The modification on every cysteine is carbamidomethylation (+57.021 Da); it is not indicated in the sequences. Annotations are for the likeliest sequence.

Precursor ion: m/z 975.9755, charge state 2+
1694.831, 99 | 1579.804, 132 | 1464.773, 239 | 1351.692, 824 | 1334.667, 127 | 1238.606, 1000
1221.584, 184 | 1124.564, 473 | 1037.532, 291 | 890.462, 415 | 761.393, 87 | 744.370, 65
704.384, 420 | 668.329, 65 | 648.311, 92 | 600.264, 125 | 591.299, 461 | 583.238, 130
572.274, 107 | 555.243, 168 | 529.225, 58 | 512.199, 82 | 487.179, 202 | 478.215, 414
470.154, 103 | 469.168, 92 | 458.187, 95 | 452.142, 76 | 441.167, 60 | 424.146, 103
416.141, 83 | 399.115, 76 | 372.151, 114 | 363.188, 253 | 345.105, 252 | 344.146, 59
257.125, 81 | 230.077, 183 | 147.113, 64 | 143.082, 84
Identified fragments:
| m/z | ion |
|---|---|
| 147.113 | y1 |
| 363.188 | y3 |
| 478.215 | y4 |
| 591.299 | y5 |
| 704.384 | y6 |
| 890.462 | y7 |
| 1037.532 | y8 |
| 1124.564 | y9 |
| 1238.606 | y10 |
| 1351.692 | y11 |
| 1464.773 | y12 |
| 1579.804 | y13 |
| 1694.831 | y14 |
| 143.082 | b2 |
| 257.125 | b3 |
| 372.151 | b4 |
| 487.179 | b5 |
| 600.264 | b6 |
| 1221.584 | y10-NH3 |
| 1334.667 | y11-NH3 |
| 469.168 | b5-H2O |
| 470.154 | b5-NH3 |
| 583.238 | b6-NH3 |
| 230.077 | int. ND |
| 344.146 | int. DDL |
| 345.105 | int. NDD |
| 416.141 | int. ANDD |
| 458.187 | int. NDDL |
Peptide: AANDDLLNSFWLLDSEK (very high, 99%)
Chemical formula: C87H131N21O30 | Theoretical neutral mass: 1949.9371 Da | Mass error: -0.3 ppm | Explained intensity: 87% | Bond coverage: 14 of 16 | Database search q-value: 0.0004 | Protein's organism: Enterobacter cloacae | Precursor neutral mass: 1949.936 Da | Order taken from the database: S15-E16

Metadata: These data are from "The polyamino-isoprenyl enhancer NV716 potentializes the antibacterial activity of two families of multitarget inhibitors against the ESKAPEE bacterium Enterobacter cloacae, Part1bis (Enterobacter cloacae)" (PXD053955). The sample was sourced from Enterobacter cloacae. Sample details: strain: ATCC 23355; material: cell lysate; extract: streptavidin enrichment of click-labelled proteins. Protease: trypsin. Data were collected on Q Exactive Plus. Multiply charged fragments may be listed at their singly charged m/z, since the data were charge-deconvoluted.